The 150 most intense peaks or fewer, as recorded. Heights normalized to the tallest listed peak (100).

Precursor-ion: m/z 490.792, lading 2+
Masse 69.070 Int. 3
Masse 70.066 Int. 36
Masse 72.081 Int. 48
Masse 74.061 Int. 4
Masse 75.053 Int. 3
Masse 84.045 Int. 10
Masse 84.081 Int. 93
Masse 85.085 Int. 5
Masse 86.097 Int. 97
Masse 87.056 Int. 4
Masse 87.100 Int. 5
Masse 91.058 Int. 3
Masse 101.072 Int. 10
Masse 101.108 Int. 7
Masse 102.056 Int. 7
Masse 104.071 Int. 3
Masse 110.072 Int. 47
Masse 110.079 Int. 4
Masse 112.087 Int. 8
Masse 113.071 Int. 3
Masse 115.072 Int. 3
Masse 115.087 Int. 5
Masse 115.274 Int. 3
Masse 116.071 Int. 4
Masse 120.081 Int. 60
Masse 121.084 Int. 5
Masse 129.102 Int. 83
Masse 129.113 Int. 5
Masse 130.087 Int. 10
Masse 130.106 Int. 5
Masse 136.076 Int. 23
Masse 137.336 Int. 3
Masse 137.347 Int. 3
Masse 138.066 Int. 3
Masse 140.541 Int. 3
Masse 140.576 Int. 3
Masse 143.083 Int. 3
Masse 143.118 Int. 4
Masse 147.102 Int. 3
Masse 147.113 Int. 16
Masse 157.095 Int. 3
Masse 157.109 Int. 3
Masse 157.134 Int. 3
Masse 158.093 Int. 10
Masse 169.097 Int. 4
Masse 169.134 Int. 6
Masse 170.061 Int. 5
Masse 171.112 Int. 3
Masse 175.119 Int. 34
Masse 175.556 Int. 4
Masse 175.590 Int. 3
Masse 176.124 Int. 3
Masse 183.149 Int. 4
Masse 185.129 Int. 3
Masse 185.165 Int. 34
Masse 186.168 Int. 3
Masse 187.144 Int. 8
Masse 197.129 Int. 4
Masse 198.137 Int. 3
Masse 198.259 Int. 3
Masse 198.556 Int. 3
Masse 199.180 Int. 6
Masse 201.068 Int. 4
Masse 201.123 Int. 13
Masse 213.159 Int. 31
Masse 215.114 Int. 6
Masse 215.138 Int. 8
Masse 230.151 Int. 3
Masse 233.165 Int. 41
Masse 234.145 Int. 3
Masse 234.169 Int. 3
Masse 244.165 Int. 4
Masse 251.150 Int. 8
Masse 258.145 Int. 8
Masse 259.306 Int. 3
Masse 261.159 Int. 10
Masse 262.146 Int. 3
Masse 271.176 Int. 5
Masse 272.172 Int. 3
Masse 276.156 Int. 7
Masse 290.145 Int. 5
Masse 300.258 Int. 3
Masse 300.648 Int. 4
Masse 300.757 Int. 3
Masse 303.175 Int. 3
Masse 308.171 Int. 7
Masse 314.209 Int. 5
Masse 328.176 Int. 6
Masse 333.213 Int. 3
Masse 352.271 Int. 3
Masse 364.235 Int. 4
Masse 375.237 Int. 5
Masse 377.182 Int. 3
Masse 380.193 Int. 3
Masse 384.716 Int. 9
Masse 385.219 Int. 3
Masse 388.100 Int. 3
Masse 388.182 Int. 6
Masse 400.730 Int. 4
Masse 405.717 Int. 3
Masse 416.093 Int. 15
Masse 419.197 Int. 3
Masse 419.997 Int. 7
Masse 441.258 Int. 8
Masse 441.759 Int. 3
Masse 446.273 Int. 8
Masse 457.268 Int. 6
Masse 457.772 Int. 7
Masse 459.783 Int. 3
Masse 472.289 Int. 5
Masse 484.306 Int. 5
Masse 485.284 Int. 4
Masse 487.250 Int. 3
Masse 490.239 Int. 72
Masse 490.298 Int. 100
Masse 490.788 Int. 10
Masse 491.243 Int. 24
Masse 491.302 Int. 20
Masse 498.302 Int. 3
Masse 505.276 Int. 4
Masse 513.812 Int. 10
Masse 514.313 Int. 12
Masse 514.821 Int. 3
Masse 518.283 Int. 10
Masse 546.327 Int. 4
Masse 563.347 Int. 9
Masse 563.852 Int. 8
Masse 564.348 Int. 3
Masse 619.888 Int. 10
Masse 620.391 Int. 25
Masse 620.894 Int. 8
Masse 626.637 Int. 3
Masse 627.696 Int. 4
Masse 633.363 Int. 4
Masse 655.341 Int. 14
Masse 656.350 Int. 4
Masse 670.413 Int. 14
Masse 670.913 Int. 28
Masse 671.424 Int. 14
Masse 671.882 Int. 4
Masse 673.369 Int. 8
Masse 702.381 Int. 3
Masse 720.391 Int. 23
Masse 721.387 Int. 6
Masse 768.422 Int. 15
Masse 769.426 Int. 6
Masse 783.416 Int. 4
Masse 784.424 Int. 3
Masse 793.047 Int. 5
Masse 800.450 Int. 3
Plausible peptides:
1. VLLHLEEK, 0.99
Mods: none
Elemental formula: C45H77N11O13
Monoisotopic mass: 979.5702 Da
Matched intensity: 38%
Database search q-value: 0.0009
Precursor neutral mass: 979.569 Da
Stretches of unproven order: L5-E6
Ions assigned: 147.113 = y1, 276.156 = y2, 518.283 = y4, 655.341 = y5, 328.176 = y5++, 768.422 = y6, 384.716 = y6++, 441.258 = y7++, 213.159 = b2, 129.102 = y1-H2O, 130.087 = y1-NH3, 258.145 = y2-H2O, 185.165 = a2, 490.788 = prec++, 364.235 = LLH internal, 380.193 = HLE internal, 72.081 = Imm-V, 84.045 = Imm-E-H2O, 84.081 = Imm-K-NH3, 86.097 = Imm-L/I, 101.108 = Imm-K, 102.056 = Imm-E, 110.072 = Imm-H, 85.085 = Imm-K-NH3 M+1, 87.100 = Imm-L/I M+1, 130.106 = y1-H2O M+1, 186.168 = a2 M+1, 385.219 = y6++ M+1, 441.759 = y7++ M+1, 656.350 = y5 M+1, 769.426 = y6 M+1

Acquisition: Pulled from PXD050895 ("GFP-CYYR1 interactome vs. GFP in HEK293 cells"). The sample is from Homo sapiens. The sample: strain: HEK293; material: cell lysate; extract: GFP-Trap affinity pull-down. Protein cleavage by trypsin. How were the spectra acquired? On Q Exactive HF-X, using HCD.